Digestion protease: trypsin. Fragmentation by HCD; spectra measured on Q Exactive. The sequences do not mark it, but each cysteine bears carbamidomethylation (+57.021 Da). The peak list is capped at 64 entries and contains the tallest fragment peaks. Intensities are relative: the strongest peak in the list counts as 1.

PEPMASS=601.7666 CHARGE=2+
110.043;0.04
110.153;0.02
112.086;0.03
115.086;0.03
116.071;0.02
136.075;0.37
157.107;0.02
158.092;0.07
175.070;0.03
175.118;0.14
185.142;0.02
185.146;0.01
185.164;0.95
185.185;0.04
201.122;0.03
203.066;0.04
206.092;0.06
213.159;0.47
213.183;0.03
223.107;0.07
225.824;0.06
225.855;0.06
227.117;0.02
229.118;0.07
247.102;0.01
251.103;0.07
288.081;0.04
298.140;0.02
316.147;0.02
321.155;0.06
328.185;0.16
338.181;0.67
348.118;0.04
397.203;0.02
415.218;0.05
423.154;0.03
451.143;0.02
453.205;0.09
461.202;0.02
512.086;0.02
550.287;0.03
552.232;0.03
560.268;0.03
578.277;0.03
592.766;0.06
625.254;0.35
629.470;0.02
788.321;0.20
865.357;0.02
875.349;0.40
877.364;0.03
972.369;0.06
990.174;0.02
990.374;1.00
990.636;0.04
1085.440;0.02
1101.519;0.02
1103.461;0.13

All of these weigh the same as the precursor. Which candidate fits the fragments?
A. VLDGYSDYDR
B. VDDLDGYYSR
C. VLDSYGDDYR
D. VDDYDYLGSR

Candidate C. b and y ions matched to peaks: 8 for A, 3 for B, 14 for C and 3 for D.

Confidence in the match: firm
Explained peaks:
m/z 112.086: imm. R-NH3
m/z 136.075: imm. Y
m/z 157.107: y1-H2O
m/z 158.092: y1-NH3
m/z 175.070: int DS-CO
m/z 175.118: y1
m/z 185.164: a2
m/z 201.122: int LD-CO
m/z 203.066: int DS
m/z 213.159: b2
m/z 223.107: int SY-CO
m/z 229.118: int LD
m/z 251.103: int SY
m/z 288.081: int GDD
m/z 298.140: int LDS-H2O
m/z 316.147: int LDS
m/z 321.155: y2-NH3
m/z 328.185: b3
m/z 338.181: y2
m/z 397.203: b4-H2O
m/z 415.218: b4
m/z 451.143: int YGDD
m/z 453.205: y3
m/z 550.287: a5
m/z 552.232: y9^2
m/z 560.268: b5-H2O
m/z 578.277: b5
m/z 592.766: prec-H2O^2
m/z 625.254: y5
m/z 788.321: y6
m/z 865.357: b8
m/z 875.349: y7
m/z 972.369: y8-H2O
m/z 990.374: y8
m/z 1085.440: y9-H2O
m/z 1103.461: y9